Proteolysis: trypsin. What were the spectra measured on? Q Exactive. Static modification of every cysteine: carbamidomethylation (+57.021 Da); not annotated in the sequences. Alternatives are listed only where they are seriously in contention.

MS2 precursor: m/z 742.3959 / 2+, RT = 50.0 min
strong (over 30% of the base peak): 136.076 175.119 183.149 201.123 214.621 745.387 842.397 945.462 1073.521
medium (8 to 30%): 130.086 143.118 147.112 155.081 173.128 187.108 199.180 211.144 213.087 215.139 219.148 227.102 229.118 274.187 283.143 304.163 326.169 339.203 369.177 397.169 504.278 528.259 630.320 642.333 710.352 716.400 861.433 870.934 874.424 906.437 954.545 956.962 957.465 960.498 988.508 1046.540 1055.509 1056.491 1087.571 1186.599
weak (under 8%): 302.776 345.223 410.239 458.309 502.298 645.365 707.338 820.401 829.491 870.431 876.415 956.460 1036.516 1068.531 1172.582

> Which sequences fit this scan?
LSPIQAEGADEVVR
Confidence in the match: 99%

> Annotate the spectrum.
{"y1": 175.119, "y9": 945.462, "y10": 1073.521, "b2": 201.123, "y7": 745.387, "y8": 874.424, "a2": 173.128, "int PIQ": 339.203, "y10-NH3": 1056.491, "y2": 274.187, "y12++": 642.333, "y10-H2O": 1055.509, "y10-H2O++": 528.259, "y11": 1186.599, "int PIQA": 410.239, "y4": 502.298}

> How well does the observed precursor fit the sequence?
Theoretical m/z 742.3912; mass error +6.3 ppm.

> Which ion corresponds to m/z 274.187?
That peak, m/z 274.187, is y2: the last 2 residues (VR), charge 1+.